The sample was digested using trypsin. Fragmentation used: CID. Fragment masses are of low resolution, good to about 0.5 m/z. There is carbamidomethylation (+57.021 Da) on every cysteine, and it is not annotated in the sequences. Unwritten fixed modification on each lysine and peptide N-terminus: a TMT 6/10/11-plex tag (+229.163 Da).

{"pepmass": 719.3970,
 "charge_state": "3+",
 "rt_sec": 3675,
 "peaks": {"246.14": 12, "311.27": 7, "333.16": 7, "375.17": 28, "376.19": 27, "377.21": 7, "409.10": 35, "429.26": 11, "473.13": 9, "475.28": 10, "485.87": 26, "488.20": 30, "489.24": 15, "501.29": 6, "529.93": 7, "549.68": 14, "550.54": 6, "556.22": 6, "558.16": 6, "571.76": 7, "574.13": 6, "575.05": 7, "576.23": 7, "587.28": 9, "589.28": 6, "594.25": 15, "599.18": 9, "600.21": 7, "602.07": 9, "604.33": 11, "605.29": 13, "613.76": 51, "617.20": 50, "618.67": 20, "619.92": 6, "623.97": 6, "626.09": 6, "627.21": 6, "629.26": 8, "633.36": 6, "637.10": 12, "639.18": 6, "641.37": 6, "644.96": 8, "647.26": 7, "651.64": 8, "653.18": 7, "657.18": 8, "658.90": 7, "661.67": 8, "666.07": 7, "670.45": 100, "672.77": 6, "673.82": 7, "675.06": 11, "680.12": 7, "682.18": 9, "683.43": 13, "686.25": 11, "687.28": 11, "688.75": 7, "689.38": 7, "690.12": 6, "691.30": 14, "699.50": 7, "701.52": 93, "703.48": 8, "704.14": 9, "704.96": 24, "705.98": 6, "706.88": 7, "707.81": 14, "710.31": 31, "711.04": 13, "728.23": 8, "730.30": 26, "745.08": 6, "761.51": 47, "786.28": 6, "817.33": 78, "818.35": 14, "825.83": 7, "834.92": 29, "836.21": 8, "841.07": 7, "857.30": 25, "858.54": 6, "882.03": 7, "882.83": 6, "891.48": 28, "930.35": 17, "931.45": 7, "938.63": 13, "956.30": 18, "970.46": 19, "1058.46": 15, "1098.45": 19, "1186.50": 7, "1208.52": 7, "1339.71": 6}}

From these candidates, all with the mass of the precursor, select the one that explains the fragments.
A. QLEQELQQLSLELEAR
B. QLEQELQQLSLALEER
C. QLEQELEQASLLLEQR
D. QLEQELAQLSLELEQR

Best fit: A
The number of matched b and y ions is 18 for A, 15 for B, 8 for C and 7 for D.

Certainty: 0.99
Identified fragments:
670.45	b9++
817.33	y7
613.76	b8++
617.20	y5
761.51	b11-H2O++
409.10	y7++
710.31	b4-H2O
488.20	y4
375.17	y3
730.30	y6
857.30	b5
704.96	b10-H2O++
970.46	b6
1098.45	b7
930.35	y8
1058.46	y9
594.25	y10++
818.35	y7 M+1
246.14	y2
429.26	b5++
599.18	y5-H2O
728.23	b4
1186.50	y10
825.83	b12-H2O++
1208.52	b8-H2O
931.45	y8 M+1
529.93	y9++
1339.71	b9